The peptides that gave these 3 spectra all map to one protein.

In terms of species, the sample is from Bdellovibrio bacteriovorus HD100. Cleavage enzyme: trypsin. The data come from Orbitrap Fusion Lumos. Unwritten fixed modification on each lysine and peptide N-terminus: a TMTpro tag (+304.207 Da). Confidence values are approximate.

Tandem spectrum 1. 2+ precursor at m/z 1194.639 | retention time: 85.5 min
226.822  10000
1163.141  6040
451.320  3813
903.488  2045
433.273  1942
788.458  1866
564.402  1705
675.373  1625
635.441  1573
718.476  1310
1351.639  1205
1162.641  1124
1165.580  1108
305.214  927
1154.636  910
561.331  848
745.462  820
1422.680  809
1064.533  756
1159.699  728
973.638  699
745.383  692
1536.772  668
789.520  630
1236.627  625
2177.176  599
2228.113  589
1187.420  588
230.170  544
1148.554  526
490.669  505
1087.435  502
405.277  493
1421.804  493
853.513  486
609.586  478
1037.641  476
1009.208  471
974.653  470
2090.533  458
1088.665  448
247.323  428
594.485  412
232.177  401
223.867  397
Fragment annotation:
y1 +K 451.320
y2 +L 564.402
y3 +A 635.441
y5 +AM(ox) 853.513
y7 +AL 1037.641
b1 +Q 433.273
b2 +Q 561.331
b3 +N 675.373
b4 +I 788.458
b5 +D 903.488
b7 +FD 1165.580
b8 +A 1236.627
b9 +D 1351.639
b10 +A 1422.680
y4-CH4SO 718.476
y5-CH4SO 789.520
y7-CH4SO 973.638
y8-CH4SO 1088.665
y9-CH4SO 1159.699
y11-CH4SO 1421.804
b7-NH3 1148.554
a1 405.277
p-CH4SO 2+ 1162.641
tag ion 305.214
Best hit: QQNIDFDADALAM(ox)ALK (almost certain)

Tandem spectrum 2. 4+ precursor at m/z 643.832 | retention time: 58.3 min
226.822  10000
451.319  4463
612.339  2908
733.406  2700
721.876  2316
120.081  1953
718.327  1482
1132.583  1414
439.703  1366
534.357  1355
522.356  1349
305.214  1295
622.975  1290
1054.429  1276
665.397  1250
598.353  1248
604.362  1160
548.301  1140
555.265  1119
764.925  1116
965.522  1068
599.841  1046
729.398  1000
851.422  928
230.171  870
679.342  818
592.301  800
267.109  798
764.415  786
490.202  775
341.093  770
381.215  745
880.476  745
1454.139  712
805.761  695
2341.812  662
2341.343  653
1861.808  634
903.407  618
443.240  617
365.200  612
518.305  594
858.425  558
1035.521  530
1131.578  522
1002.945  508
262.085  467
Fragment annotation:
y1 +K 451.319
y2 +M(ox) 598.353
y3 +M 729.398
y3 2+ 365.200
b2 +NE 548.301
b3 +M 679.342
b5 2+ +SK 599.841
b7 2+ +ED 721.876
b9 2+ +MQ 851.422
y2-CH4SO 534.357
y3-CH4SO 665.397
internal SKED 764.415
tag ion 305.214
Best hit: NEMSKEDMQAAMM(ox)K (highly likely)

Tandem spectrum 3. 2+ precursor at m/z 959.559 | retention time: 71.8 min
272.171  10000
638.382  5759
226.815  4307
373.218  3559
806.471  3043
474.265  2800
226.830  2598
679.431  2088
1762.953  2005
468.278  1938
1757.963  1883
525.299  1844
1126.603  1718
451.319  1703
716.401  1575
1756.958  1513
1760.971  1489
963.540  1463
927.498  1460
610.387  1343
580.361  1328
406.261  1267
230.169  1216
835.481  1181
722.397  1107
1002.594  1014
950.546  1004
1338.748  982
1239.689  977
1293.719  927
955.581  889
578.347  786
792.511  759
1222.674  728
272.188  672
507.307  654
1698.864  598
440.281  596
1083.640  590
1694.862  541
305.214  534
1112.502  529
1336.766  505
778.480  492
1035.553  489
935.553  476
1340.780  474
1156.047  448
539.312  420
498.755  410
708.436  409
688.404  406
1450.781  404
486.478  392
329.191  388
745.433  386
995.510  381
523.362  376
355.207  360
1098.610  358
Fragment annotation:
y1 +K 451.319
y2 +E 580.361
y3 +V 679.431
y4 +I 792.511
y5 +Y 955.581
y6 +Q 1083.640
y9 +SGL 1340.780
b1 +T 406.261
b2 +T 507.307
b3 +A 578.347
b5 +SG 722.397
b6 +L 835.481
b7 +Q 963.540
b8 +Y 1126.603
b9 +I 1239.689
b10 +V 1338.748
b9-NH3 1222.674
b11-NH3 1450.781
a8 1098.610
p-H2O 2+ 950.546
tag ion 305.214
Best hit: TTASGLQYIVEK (almost certain)

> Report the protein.
Peptidyl-prolyl cis-trans isomerase (fkpA, Q6MK44).

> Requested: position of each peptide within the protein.
QQNIDFDADALAMALK (47-62), NEMSKEDMQAAMMK (69-82), TTASGLQYIVEK (117-128).

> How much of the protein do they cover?
Sequence coverage is 18% (42 of 231 residues).